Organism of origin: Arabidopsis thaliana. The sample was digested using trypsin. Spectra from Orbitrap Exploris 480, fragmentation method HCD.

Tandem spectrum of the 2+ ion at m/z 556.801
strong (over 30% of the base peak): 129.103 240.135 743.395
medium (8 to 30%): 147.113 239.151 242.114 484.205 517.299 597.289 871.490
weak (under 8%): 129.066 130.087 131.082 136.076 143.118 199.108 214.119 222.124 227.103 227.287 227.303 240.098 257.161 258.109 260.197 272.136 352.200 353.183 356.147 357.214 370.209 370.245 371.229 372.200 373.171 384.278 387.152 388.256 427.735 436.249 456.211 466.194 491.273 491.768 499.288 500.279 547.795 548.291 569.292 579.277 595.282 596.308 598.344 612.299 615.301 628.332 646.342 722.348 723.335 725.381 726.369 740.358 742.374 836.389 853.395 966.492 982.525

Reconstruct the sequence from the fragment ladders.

Precursor neutral mass is 1111.587 Da (m/z 556.801, charge state 2+).

Reading from the C-terminal end, the y series starts at water plus a proton (19.018):
y1 147.113: +128.095 = K
y2 260.197: +113.084 = L/I
y3 388.256: +128.059 = Q
y4 517.299: +129.043 = E
y5 646.342: +129.043 = E
y6 743.395: +97.053 = P
y7 871.490: +128.095 = K
From the final y ion to the whole peptide (MH+): 241.10 = an unassigned stretch

The b-ion series, read from the N-terminus, with a start of 1.007 (one proton):
b? 242.114: +241.107 = an unassigned stretch
b? 370.209: +128.095 = K
b? 596.308: +226.099 = a gap that fits E + P (order open)
b? 966.492: +370.184 = an unassigned stretch
Remainder from the last b ion to MH+ minus water: 128.09 = K

These singly charged ions give only part of the sequence: [gap 241.107]KPEEQLK. L = Leu or Ile.

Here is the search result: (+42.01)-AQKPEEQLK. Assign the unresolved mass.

The gap of 241.107 is (+42.01)-AQ, calculated 241.106.
Whole peptide: calculated 1111.587 Da, measured 1111.587.

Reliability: 0.99
Identified fragments: [(129.103, "y1-H2O"), (130.087, "y1-NH3"), (147.113, "y1"), (199.108, "int PE-CO"), (214.119, "a2"), (227.103, "int PE"), (240.098, "int EQ-H2O"), (242.114, "b2"), (257.161, "int QK"), (258.109, "int EQ"), (260.197, "y2"), (352.200, "b3-H2O"), (353.183, "b3-NH3"), (356.147, "int PEE"), (370.209, "b3"), (370.245, "y3-H2O"), (371.229, "y3-NH3"), (372.200, "y6²⁺"), (387.152, "int EEQ"), (388.256, "y3"), (427.735, "y7-NH3²⁺"), (436.249, "y7²⁺"), (484.205, "int PEEQ"), (491.273, "y8-H2O²⁺"), (491.768, "y8-NH3²⁺"), (499.288, "y4-H2O"), (500.279, "y8²⁺"), (517.299, "y4"), (547.795, "p-H2O²⁺"), (548.291, "p-NH3²⁺"), (579.277, "b5-NH3"), (596.308, "b5"), (597.289, "int PEEQL"), (628.332, "y5-H2O"), (646.342, "y5"), (725.381, "y6-H2O"), (726.369, "y6-NH3"), (743.395, "y6"), (871.490, "y7"), (966.492, "b8"), (982.525, "y8-NH3")]